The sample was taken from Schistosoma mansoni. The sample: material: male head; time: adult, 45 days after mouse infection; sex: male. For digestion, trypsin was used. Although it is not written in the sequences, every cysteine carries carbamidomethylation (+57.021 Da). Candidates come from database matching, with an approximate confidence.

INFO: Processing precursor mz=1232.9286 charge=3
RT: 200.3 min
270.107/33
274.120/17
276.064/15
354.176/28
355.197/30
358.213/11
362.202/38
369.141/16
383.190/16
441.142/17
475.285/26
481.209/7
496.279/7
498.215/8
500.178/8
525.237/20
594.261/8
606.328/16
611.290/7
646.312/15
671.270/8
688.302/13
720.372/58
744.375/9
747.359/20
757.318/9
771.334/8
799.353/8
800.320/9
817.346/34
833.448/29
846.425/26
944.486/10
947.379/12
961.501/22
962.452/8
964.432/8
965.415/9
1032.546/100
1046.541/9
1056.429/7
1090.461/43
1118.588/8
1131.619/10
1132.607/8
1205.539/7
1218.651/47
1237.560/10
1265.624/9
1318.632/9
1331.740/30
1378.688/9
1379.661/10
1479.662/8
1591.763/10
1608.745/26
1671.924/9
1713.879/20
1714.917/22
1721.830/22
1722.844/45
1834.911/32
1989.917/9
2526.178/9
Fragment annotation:
  362.202 y_3 +NTK
  475.285 y_4 +L
  606.328 y_5 +M
  720.372 y_6 +N
  833.448 y_7 +I
  961.501 y_8 +Q
  1032.546 y_9 +A
  1131.619 y_10 +V
  1218.651 y_11 +S
  1331.740 y_12 +L
  274.120 b_2 +CL
  1090.461 b_9
  944.486 y_8-17
  270.107 internal-PDG
  354.176 internal-PQQ
  383.190 internal-PDGL
  496.279 internal-PDGLL
  525.237 internal-PQQGN
  688.302 internal-PQQGNY
First choice: CLPQQGNYEFASTLVCDPDGLLSVAQINMLNTK
Assignment confidence: probable
Modified residues: only the fixed ones
Error: +0.2 ppm
Taxon: Schistosoma mansoni
Measured neutral mass: 3695.764 Da
Likely co-fragmented peptide: QAADMILLDDNFASIVTGVEEGR [z=2] - y_6 646.312, y_7 747.359, y_8 846.425, y_10 1046.541, y_13 1378.688, y_15 1608.745, y_16 1721.830, y_17 1834.911